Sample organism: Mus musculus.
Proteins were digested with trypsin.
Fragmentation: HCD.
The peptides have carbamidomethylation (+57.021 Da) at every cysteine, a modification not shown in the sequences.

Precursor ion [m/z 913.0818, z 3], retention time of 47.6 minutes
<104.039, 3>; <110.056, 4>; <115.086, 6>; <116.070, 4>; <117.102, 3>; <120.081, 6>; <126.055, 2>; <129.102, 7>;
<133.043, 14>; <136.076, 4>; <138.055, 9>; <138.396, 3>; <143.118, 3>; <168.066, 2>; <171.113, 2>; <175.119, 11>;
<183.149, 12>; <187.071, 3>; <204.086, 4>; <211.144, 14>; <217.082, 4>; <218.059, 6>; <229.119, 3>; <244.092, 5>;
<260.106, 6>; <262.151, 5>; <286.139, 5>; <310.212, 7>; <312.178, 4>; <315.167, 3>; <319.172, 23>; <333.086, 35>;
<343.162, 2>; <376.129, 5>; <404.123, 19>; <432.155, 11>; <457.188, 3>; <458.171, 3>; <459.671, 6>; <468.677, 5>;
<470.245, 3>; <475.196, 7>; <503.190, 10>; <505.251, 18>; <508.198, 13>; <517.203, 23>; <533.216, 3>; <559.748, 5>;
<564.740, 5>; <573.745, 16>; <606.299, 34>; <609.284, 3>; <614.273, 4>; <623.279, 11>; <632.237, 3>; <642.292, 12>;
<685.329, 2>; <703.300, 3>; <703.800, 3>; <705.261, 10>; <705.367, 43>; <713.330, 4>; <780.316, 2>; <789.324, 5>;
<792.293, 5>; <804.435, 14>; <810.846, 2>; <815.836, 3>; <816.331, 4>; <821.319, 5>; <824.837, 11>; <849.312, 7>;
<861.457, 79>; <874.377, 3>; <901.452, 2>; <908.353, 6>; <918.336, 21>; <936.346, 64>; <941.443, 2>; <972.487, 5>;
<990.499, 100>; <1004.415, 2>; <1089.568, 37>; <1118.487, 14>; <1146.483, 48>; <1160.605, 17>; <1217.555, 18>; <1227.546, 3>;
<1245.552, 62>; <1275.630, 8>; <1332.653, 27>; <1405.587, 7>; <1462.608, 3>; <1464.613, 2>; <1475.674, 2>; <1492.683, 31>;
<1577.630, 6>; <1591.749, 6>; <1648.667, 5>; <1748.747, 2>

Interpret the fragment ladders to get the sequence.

Precursor m/z = 913.0818, charge = 3+, neutral mass = 2736.224 Da.

y fragments, read from the C-terminus, starting with one water and one proton (19.018):
y1 175.119: +156.101 = R
y2 262.151: +87.032 = S
y3 319.172: +57.021 = G
y4 505.251: +186.079 = W
y5 606.299: +101.048 = T
y6 705.367: +99.068 = V
y7 804.435: +99.068 = V
y8 861.457: +57.022 = G
y9 990.499: +129.042 = E
y10 1089.568: +99.069 = V
y11 1160.605: +71.037 = A
y12 1275.630: +115.025 = D
y13 1332.653: +57.023 = G
y14 1492.683: +160.030 = C(+57.02)
y15 1591.749: +99.066 = V
What is left from the last y ion to MH+: 1145.48 = a stretch that the mass alone does not identify

The b series goes from the N-terminus, and its starting value is a proton (1.007):
b2 217.082: +216.075 = a mass that would fit D + T, or E + S
b4 533.216: +316.134 = a mass that would fit C(+57.02) + R
b6 705.261: +172.045 = a mass that would fit D + G
b7 792.293: +87.032 = S
b8 849.312: +57.019 = G
b9 936.346: +87.034 = S
b11 1146.483: +210.137 = a mass that would fit L/I + P
b12 1245.552: +99.069 = V
b13 1405.587: +160.035 = C(+57.02)
b14 1462.608: +57.021 = G
b15 1577.630: +115.022 = D
b16 1648.667: +71.037 = A

That gives [gap 216.075][gap 316.134][gap 172.045]SGS[gap 210.137]VCGDAVEGVVTWGSR; these steps do not settle the rest.

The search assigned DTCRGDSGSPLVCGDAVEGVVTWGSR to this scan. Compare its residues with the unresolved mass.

216.075: DT, 216.075 by calculation
316.134: C[Carbamidomethyl]R, 316.132 by calculation
172.045: GD, 172.048 by calculation
210.137: PL, 210.137 by calculation
Its calculated mass is 2736.223 Da, and the precursor gives 2736.224.

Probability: 0.99
Labelled peaks: 175.119 y1, 262.151 y2, 319.172 y3, 505.251 y4, 606.299 y5, 705.367 y6, 804.435 y7, 861.457 y8, 990.499 y9, 1089.568 y10, 1160.605 y11, 1275.630 y12, 1332.653 y13, 1492.683 y14, 1591.749 y15, 901.452 y17²⁺, 217.082 b2, 533.216 b4, 705.261 b6, 792.293 b7, 849.312 b8, 936.346 b9, 468.677 b9²⁺, 517.203 b10²⁺, 1146.483 b11, 573.745 b11²⁺, 1245.552 b12, 623.279 b12²⁺, 1405.587 b13, 703.300 b13²⁺, 1462.608 b14, 1577.630 b15, 789.324 b15²⁺, 1648.667 b16, 824.837 b16²⁺, 874.377 b17²⁺, 972.487 y9-H2O, 918.336 b9-H2O, 459.671 b9-H2O²⁺, 508.198 b10-H2O²⁺, 564.740 b11-H2O²⁺, 1227.546 b12-H2O, 614.273 b12-H2O²⁺, 780.316 b15-H2O²⁺, 815.836 b16-H2O²⁺, 816.331 b16-NH3²⁺, 821.319 a8, 908.353 a9, 1118.487 a11, 1217.555 a12, 143.118 internal AV-CO, 171.113 internal AV, 183.149 internal PL-CO, 187.071 internal DA, 211.144 internal PL, 218.059 internal CG, 229.119 internal VE, 244.092 internal GDA, 260.106 internal VC, 286.139 internal DAV, 310.212 internal PLV, 333.086 internal CGD, 343.162 internal GDAV, 404.123 internal CGDA, 432.155 internal VCGD, 470.245 internal PLVC, 642.292 internal PLVCGD, 133.043 Imm-C(cam), 703.800 b13²⁺ iso1